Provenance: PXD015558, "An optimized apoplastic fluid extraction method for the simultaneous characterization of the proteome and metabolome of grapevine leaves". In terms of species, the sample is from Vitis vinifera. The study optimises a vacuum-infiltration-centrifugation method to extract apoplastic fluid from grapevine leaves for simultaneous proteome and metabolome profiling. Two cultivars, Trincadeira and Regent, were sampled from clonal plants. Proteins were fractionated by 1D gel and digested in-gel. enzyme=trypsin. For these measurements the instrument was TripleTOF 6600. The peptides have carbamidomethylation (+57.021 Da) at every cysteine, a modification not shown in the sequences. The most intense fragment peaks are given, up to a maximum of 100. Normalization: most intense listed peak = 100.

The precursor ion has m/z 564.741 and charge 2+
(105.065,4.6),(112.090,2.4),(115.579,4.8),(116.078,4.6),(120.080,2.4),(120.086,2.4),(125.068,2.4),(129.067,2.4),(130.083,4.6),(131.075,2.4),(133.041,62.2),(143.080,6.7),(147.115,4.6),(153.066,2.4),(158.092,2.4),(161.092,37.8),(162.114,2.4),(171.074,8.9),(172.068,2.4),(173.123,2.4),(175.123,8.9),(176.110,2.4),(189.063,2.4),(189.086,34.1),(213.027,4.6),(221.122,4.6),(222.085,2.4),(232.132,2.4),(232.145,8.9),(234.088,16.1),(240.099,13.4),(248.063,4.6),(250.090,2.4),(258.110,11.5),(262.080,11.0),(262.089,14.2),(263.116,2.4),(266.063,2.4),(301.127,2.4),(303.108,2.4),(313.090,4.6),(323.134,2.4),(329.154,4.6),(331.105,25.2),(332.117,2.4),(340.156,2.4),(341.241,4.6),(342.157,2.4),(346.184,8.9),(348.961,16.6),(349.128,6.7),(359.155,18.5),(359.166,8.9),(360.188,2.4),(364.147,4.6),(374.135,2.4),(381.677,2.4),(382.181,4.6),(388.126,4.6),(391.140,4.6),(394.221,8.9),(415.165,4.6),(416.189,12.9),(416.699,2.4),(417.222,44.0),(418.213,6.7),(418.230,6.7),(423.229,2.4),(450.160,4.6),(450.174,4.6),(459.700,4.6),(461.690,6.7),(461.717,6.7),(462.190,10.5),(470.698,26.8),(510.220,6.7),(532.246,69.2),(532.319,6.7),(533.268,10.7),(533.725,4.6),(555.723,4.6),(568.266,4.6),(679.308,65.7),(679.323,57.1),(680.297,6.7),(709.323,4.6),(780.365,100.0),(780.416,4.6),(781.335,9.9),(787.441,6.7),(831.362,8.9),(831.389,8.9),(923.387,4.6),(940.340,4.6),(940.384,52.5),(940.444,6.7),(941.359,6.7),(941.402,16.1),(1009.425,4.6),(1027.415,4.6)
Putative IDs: {"TSCTFDANGR": "confident"}
Modified residues: only the fixed ones
Calculated monoisotopic mass: 1127.4666 Da
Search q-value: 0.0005
What each peak is: y1 175.123, y2 232.145, y3 346.184, y4 417.222, y5 532.246, y6 679.323, y6²⁺ 340.156, y7 780.365, y8 940.384, y8²⁺ 470.698, y9 1027.415, b2 189.086, b3 349.128, b4 450.160, y1-NH3 158.092, y3-NH3 329.154, y5-NH3²⁺ 258.110, y7-H2O²⁺ 381.677, y7-NH3²⁺ 382.181, y8-NH3 923.387, y8-H2O²⁺ 461.690, y8-NH3²⁺ 462.190, y9-H2O 1009.425, b2-H2O 171.074, b3-H2O 331.105, a2 161.092, precursor-H2O²⁺ 555.723, int NG 172.068, int CT-CO 234.088, int CT 262.089, int TFD 364.147, imm(R-NH3) 112.090, imm(F) 120.080, imm(C(cam)) 133.041, y4 iso1 418.230, y8 iso1 941.402